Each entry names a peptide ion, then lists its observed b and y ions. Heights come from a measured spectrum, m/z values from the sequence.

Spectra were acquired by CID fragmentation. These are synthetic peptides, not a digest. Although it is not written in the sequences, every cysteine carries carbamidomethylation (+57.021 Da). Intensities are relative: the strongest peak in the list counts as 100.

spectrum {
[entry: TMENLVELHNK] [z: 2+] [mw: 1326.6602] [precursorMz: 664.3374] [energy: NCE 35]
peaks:
233.095 (I=15) = b2
261.156 (I=24) = y2
362.138 (I=9) = b3
370.208 (I=6) = y6^2
398.215 (I=30) = y3
476.181 (I=17) = b4
511.299 (I=36) = y4
534.263 (I=5) = b9^2
548.293 (I=58) = y9^2
589.265 (I=58) = b5
591.285 (I=6) = b10^2
640.341 (I=97) = y5
688.333 (I=13) = b6
739.410 (I=100) = y6
817.376 (I=7) = b7
852.494 (I=35) = y7
930.460 (I=28) = b8
966.537 (I=41) = y8
1067.519 (I=39) = b9
1095.579 (I=46) = y9
1181.562 (I=16) = b10
}

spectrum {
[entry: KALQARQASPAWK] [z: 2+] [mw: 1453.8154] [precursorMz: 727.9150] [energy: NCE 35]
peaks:
313.223 (I=4) = b3
330.179 (I=1) = y6^2
333.192 (I=24) = y2
404.229 (I=2) = y3
434.262 (I=1) = b8^2
441.282 (I=1) = b4
477.778 (I=3) = b9^2
501.282 (I=57) = y4
507.778 (I=1) = y9^2
512.319 (I=2) = b5
526.304 (I=5) = b10^2
561.823 (I=32) = b11^2
571.807 (I=3) = y10^2
588.314 (I=18) = y5
628.349 (I=22) = y11^2
654.862 (I=100) = b12^2
659.351 (I=4) = y6
663.867 (I=77) = y12^2
668.420 (I=10) = b6
787.410 (I=5) = y7
796.479 (I=7) = b7
867.516 (I=31) = b8
943.511 (I=6) = y8
954.548 (I=46) = b9
1014.548 (I=13) = y9
1051.601 (I=1) = b10
1122.638 (I=44) = b11
1142.607 (I=6) = y10
1255.691 (I=2) = y11
1308.717 (I=13) = b12
1326.728 (I=6) = y12
}

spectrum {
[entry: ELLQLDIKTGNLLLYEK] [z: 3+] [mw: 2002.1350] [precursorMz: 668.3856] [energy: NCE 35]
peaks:
220.113 (I=1) = y3^2
243.134 (I=4) = b2
276.155 (I=3) = y2
333.197 (I=1) = y5^2
356.218 (I=2) = b3
389.739 (I=1) = y6^2
439.219 (I=15) = y3
446.761 (I=2) = y7^2
475.271 (I=1) = y8^2
477.287 (I=1) = b8^2
484.277 (I=3) = b4
525.795 (I=3) = y9^2
552.303 (I=22) = y4
556.322 (I=1) = b10^2
589.843 (I=35) = y10^2
597.361 (I=5) = b5
613.343 (I=2) = b11^2
646.385 (I=36) = y11^2
703.898 (I=69) = y12^2
712.388 (I=3) = b6
726.427 (I=3) = b13^2
760.440 (I=100) = y13^2
778.471 (I=7) = y6
782.969 (I=3) = b14^2
824.469 (I=41) = y14^2
825.472 (I=6) = b7
864.501 (I=4) = b15^2
881.011 (I=38) = y15^2
892.514 (I=7) = y7
929.022 (I=2) = b16^2
937.554 (I=1) = y16^2
949.535 (I=4) = y8
953.567 (I=1) = b8
1050.583 (I=6) = y9
1054.614 (I=1) = b9
1111.636 (I=1) = b10
1178.678 (I=1) = y10
1225.679 (I=1) = b11
1291.762 (I=1) = y11
1338.763 (I=1) = b12
1406.789 (I=1) = y12
1451.847 (I=1) = b13
1564.931 (I=1) = b14
}

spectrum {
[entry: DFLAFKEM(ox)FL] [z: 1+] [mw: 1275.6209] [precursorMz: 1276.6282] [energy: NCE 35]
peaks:
376.187 (I=7) = b3
426.206 (I=1) = y3
447.224 (I=18) = b4
555.248 (I=1) = y4
594.292 (I=38) = b5
683.343 (I=47) = y5
722.387 (I=13) = b6
830.412 (I=59) = y6
851.430 (I=97) = b7
901.449 (I=38) = y7
998.465 (I=66) = b8
1014.533 (I=21) = y8
1145.534 (I=100) = b9
1161.601 (I=79) = y9
}

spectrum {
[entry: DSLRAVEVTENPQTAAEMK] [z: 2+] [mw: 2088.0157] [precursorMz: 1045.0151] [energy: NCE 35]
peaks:
316.150 (I=1) = b3
407.196 (I=6) = y3
472.251 (I=4) = b4
478.233 (I=11) = y4
486.261 (I=2) = b9^2
495.240 (I=6) = y9^2
543.289 (I=7) = b5
549.270 (I=19) = y5
610.285 (I=3) = y11^2
642.357 (I=19) = b6
650.318 (I=18) = y6
656.331 (I=8) = b12^2
659.819 (I=6) = y12^2
720.360 (I=4) = b13^2
724.340 (I=1) = y13^2
770.884 (I=5) = b14^2
771.400 (I=32) = b7
773.875 (I=5) = y14^2
778.376 (I=5) = y7
806.402 (I=3) = b15^2
809.393 (I=6) = y15^2
870.468 (I=62) = b8
875.429 (I=63) = y8
887.444 (I=7) = y16^2
906.442 (I=3) = b17^2
943.986 (I=5) = y17^2
971.516 (I=16) = b9
971.962 (I=16) = b18^2
987.502 (I=78) = y18^2
989.472 (I=42) = y9
1100.558 (I=41) = b10
1118.515 (I=9) = y10
1214.601 (I=100) = b11
1219.562 (I=32) = y11
1311.654 (I=3) = b12
1318.631 (I=28) = y12
1439.713 (I=21) = b13
1447.673 (I=12) = y13
1540.760 (I=9) = b14
1546.742 (I=3) = y14
1611.797 (I=21) = b15
1617.779 (I=8) = y15
1682.834 (I=18) = b16
1773.880 (I=2) = y16
1811.877 (I=24) = b17
}

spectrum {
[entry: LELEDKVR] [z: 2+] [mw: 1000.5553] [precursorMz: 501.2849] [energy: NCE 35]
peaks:
175.119 (I=5) = y1
243.134 (I=41) = b2
259.158 (I=1) = y4^2
274.187 (I=5) = y2
323.680 (I=1) = y5^2
356.218 (I=5) = b3
364.695 (I=1) = b6^2
380.222 (I=100) = y6^2
402.282 (I=29) = y3
444.743 (I=26) = y7^2
485.261 (I=4) = b4
517.309 (I=27) = y4
600.288 (I=9) = b5
646.352 (I=36) = y5
728.383 (I=1) = b6
759.436 (I=81) = y6
827.451 (I=6) = b7
888.479 (I=6) = y7
}

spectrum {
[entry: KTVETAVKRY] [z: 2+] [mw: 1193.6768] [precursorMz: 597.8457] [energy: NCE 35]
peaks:
182.081 (I=1) = y1
230.150 (I=2) = b2
315.676 (I=1) = b6^2
329.218 (I=2) = b3
338.182 (I=10) = y2
369.219 (I=4) = y6^2
429.258 (I=1) = b8^2
433.740 (I=8) = y7^2
458.261 (I=6) = b4
466.277 (I=11) = y3
483.274 (I=22) = y8^2
507.309 (I=100) = b9^2
533.798 (I=69) = y9^2
559.309 (I=4) = b5
565.346 (I=16) = y4
630.346 (I=5) = b6
636.383 (I=16) = y5
729.414 (I=6) = b7
737.430 (I=37) = y6
857.509 (I=6) = b8
866.473 (I=31) = y7
965.541 (I=28) = y8
1013.610 (I=1) = b9
1066.589 (I=30) = y9
}

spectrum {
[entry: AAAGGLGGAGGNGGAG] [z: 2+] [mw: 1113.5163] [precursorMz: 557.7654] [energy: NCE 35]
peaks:
204.098 (I=11) = y3
214.119 (I=12) = b3
261.119 (I=26) = y4
271.140 (I=12) = b4
328.162 (I=19) = b5
375.162 (I=9) = y5
432.184 (I=24) = y6
441.246 (I=87) = b6
489.205 (I=79) = y7
498.267 (I=43) = b7
560.242 (I=1) = y8
617.264 (I=36) = y9
626.326 (I=62) = b9
674.285 (I=100) = y10
683.347 (I=30) = b10
740.369 (I=31) = b11
787.369 (I=15) = y11
844.391 (I=19) = y12
854.411 (I=29) = b12
901.412 (I=39) = y13
911.433 (I=37) = b13
968.454 (I=86) = b14
972.449 (I=1) = y14
1039.492 (I=1) = b15
1043.486 (I=1) = y15
}